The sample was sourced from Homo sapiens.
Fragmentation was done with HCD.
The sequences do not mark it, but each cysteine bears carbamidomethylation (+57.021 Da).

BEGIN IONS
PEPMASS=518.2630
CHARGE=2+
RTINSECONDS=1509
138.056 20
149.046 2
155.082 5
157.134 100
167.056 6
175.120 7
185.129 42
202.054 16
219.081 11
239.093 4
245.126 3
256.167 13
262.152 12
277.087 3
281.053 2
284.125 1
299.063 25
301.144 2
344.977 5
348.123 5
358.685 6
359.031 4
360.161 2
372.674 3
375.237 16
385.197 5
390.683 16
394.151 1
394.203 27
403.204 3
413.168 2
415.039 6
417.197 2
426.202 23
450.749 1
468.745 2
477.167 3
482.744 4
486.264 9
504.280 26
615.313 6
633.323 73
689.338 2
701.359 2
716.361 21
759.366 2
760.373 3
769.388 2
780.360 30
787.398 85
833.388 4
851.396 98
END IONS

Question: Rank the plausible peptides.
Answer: AIAM(ox)EEISR
Estimated probability: 0.99

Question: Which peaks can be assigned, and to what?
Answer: 157.134 is a2, 175.120 is y1, 185.129 is b2, 219.081 is internal-AM(ox), 245.126 is y2-NH3, 256.167 is b3, 262.152 is y2, 277.087 is internal-M(ox)E, 348.123 is internal-AM(ox)E, 358.685 is y6-CH4SO++, 375.237 is y3, 390.683 is y6++, 394.203 is y7-CH4SO++, 403.204 is b4, 417.197 is y7-H2O++, 426.202 is y7++, 477.167 is internal-AM(ox)EE, 482.744 is y8++, 486.264 is y4-H2O, 504.280 is y4, 615.313 is y5-H2O, 633.323 is y5, 716.361 is y6-CH4SO, 780.360 is y6, 787.398 is y7-CH4SO, 833.388 is y7-H2O, 851.396 is y7